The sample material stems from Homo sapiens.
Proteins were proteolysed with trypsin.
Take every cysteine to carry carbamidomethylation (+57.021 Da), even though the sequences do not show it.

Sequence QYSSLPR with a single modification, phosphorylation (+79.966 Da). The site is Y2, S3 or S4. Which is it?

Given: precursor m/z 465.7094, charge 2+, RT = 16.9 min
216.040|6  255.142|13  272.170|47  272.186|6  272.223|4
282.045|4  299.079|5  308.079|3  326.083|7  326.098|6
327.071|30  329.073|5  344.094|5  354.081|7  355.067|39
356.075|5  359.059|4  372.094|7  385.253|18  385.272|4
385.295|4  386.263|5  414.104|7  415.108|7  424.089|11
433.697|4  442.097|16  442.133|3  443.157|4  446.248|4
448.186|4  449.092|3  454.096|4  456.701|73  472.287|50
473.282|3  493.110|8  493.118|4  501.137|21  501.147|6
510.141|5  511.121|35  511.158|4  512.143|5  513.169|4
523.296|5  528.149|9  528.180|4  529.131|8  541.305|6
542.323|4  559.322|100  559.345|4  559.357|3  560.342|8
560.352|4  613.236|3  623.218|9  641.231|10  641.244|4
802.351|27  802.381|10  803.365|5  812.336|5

Modification at Y2 explains b(2) at 372.094 and y(5) at 559.322; modification at S3 does not. The site that agrees with b(2) at 372.094, y(4) at 472.287 and y(5) at 559.322 is Y2 and not S4. Modified at Y2: QY(ph)SSLPR.

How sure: 0.99
Annotated peaks:
* 272.17 = y(2)
* 385.25 = y(3)
* 472.29 = y(4)
* 559.32 = y(5)
* 802.35 = y(6)
* 372.09 = b(2)
* 255.14 = y(2)-NH3
* 541.31 = y(5)-H2O
* 354.08 = b(2)-H2O
* 355.07 = b(2)-NH3
* 442.10 = b(3)-NH3
* 528.15 = b(4)-H2O
* 529.13 = b(4)-NH3
* 641.23 = b(5)-H2O
* 344.09 = a(2)
* 456.70 = precursor-H2O++
* 216.04 = Y(ph) immonium